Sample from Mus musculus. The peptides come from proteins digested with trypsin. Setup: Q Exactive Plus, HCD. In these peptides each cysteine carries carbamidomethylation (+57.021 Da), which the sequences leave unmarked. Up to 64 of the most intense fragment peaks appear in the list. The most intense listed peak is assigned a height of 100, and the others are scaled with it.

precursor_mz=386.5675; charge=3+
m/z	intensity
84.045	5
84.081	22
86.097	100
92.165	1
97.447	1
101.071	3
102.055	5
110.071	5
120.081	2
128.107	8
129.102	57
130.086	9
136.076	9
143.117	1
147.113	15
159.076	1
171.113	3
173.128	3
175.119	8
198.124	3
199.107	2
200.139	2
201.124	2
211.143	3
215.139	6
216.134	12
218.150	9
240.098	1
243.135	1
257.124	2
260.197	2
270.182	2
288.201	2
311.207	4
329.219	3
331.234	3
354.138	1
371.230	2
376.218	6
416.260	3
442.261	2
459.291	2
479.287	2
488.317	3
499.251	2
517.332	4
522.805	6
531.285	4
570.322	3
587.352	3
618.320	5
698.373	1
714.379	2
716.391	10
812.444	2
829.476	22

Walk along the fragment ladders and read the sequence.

Given a precursor m/z of 386.5675 and a charge of 3+, the neutral mass equals 1156.681 Da.

From a start of water plus a proton (19.018), the y ions read from the C-terminal end:
y1 147.113: +128.095 = K
y2 218.150: +71.037 = A
y3 331.234: +113.084 = L/I
y4 459.291: +128.057 = Q
y5 587.352: +128.061 = Q
y6 716.391: +129.039 = E
y7 829.476: +113.085 = L/I
Whole peptide (MH+) minus the last y ion: 328.21 = an unresolved gap

b ions: N-terminus first, starting mass one proton (1.007):
b2 201.124: +200.117 = a gap that may be L/I + S, or T + V (this step gives no order)
b3 329.219: +128.095 = K

These singly charged ions give only part of the sequence: (200.117 Da)KLEQQLAK. I and L are not distinguished.

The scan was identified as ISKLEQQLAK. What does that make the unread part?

The gap of 200.117 is IS, calculated 200.116.
The whole peptide comes to 1156.682 Da, against 1156.681 measured.

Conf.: very strong
Explained peaks: 84.045: imm E-H2O, 84.081: imm K-NH3, 86.097: imm L/I, 101.071: imm Q, 102.055: imm E, 129.102: y1-H2O+, 130.086: y1-NH3+, 147.113: y1+, 173.128: a2+, 198.124: internal-SK-H2O, 200.139: y2-H2O+, 201.124: b2+, 215.139: internal-LE-CO, 216.134: internal-SK, 218.150: y2+, 243.135: internal-LE, 257.124: internal-QQ, 311.207: b3-H2O+, 329.219: b3+, 331.234: y3+, 371.230: internal-KLE, 442.261: y4-NH3+, 459.291: y4+, 479.287: y8++, 499.251: internal-LEQQ, 522.805: y9++, 570.322: y5-NH3+, 587.352: y5+, 716.391: y6+, 812.444: y7-NH3+, 829.476: y7+